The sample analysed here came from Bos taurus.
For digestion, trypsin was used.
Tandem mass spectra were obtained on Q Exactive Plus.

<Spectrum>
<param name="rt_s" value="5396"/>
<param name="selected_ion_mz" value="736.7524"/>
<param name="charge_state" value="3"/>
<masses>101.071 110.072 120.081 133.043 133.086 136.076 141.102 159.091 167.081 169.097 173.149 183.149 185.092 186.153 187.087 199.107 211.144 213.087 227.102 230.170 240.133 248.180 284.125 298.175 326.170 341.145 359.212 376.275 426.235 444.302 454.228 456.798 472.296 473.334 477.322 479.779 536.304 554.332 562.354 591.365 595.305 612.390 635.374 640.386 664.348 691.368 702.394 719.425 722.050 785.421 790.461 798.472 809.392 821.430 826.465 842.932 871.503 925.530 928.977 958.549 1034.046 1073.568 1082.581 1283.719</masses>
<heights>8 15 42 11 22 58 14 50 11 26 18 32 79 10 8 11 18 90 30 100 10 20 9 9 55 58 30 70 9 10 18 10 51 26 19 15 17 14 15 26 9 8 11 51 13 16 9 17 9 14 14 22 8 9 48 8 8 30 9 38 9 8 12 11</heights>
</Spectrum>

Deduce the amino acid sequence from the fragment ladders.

Precursor record: m/z 736.7524 | charge 3+ | neutral mass 2207.235 Da.

With water plus a proton (19.018) as the starting point, the y ladder from the C-terminus reads:
y1 376.275: +357.257 = K(+229.16)
y2 477.322: +101.047 = T
y3 591.365: +114.043 = N
y4 719.425: +128.060 = Q
y5 790.461: +71.036 = A
y7 958.549: +168.088 = a gap that may be A + P (this step gives no order)
y8 1073.568: +115.019 = D
y10 1283.719: +210.151 = a gap that may be L/I + P (this step gives no order)
Difference between MH+ and the last y ion: 924.52 = a gap that this step does not resolve

b ladder from the N-terminus, baseline proton = 1.007:
b1 359.212: +358.205 = E with the terminal +229.16
b2 472.296: +113.084 = L/I
b4 640.386: +168.090 = a gap that may be A + P (this step gives no order)
b5 826.465: +186.079 = W
b6 925.530: +99.065 = V

Putting the steps together: [+229.1629]-EL[gap 168.090]WV[gap 210.151]D[gap 168.088]AQNTK[+229.1629]. This is not a full sequence. L = Leu or Ile.

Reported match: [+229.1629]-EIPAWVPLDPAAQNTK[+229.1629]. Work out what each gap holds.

168.090 Da is PA, whose residues add up to 168.090.
210.151 Da is PL, whose residues add up to 210.137.
168.088 Da is PA, whose residues add up to 168.090.
Its calculated mass is 2207.236 Da, and the precursor gives 2207.235.

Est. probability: 0.99
Annotation: 101.07 = immonium Q, 159.09 = immonium W, 230.17 = intact tag, 240.13 = internal PAA, 284.13 = internal DPA, 326.17 = internal PLD, 359.21 = b1, 376.28 = y1, 444.30 = a2, 472.30 = b2, 477.32 = y2, 479.78 = y7^2+, 591.37 = y3, 612.39 = a4, 640.39 = b4, 702.39 = y4-NH3, 719.43 = y4, 790.46 = y5, 798.47 = a5, 826.47 = b5, 925.53 = b6, 958.55 = y7, 1073.57 = y8, 1283.72 = y10